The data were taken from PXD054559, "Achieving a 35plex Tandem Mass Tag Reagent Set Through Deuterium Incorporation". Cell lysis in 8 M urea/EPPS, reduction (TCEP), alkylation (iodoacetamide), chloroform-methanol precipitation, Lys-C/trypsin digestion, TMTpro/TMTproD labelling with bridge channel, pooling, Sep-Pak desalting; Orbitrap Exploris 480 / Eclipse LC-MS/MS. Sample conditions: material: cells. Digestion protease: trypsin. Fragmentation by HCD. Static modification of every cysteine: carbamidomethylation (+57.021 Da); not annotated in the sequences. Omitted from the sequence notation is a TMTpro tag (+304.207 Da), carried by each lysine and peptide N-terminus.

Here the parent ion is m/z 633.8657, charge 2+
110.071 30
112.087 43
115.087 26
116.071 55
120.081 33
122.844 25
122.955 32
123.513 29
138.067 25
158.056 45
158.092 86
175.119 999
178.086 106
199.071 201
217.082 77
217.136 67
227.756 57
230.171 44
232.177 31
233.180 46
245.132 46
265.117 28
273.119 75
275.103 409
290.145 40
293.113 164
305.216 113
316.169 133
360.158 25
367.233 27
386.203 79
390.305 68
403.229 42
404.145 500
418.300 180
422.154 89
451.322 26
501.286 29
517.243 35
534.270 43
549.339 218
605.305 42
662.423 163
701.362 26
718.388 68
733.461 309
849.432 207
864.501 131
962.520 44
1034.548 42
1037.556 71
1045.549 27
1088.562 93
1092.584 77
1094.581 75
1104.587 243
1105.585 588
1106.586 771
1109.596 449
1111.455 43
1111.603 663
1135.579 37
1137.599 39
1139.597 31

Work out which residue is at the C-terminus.
Arginine, symbol R.

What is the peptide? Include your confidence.
IMIAMLDR
Confidence: 99%

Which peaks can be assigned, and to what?
immonium R-NH3: 112.087
y1-NH3: 158.092
y1: 175.119
y2-NH3: 273.119
y2: 290.145
whole tag: 305.216
int. MIA: 316.169
int. MLD: 360.158
y3-NH3: 386.203
a1: 390.305
y3: 403.229
b1: 418.300
y4-NH3: 517.243
y4: 534.270
b2: 549.339
y5: 605.305
b3: 662.423
y6-NH3: 701.362
y6: 718.388
b4: 733.461
y7: 849.432
b5: 864.501

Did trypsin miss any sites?
Missed cleavages: none.

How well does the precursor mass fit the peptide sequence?
Theory gives m/z 633.8653; the error is then +0.6 ppm.

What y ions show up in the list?
y1, y2, y3, y4, y5, y6 and y7.